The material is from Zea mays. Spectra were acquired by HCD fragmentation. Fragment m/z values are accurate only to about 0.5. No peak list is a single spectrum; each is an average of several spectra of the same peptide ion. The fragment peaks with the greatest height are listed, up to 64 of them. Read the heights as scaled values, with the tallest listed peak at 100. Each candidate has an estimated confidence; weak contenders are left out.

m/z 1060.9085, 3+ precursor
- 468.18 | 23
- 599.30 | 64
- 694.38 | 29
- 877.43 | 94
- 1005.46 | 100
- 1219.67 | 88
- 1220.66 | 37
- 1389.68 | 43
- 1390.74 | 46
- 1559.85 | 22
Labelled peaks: b5-18 = 468.18 | b6 = 599.30 | b7-18 = 694.38 | y9 = 877.43 | y10 = 1005.46 | y12 = 1219.67 | y12 iso1 = 1220.66 | y14 = 1389.68 | y14 iso1 = 1390.74 | y16 = 1559.85
Call: ATAELLLGADN(+0.98)PVINQGLVATLQSLSGTGSLR
Chance of being right: 25%
Close rivals: ATAELLLGADNPVIN(+0.98)QGLVATLQSLSGTGSLR (20%); ATAELLLGADNPVINQ(+0.98)GLVATLQSLSGTGSLR (15%); another sequence or form (40%)
Too few site-determining ions to place the modification firmly.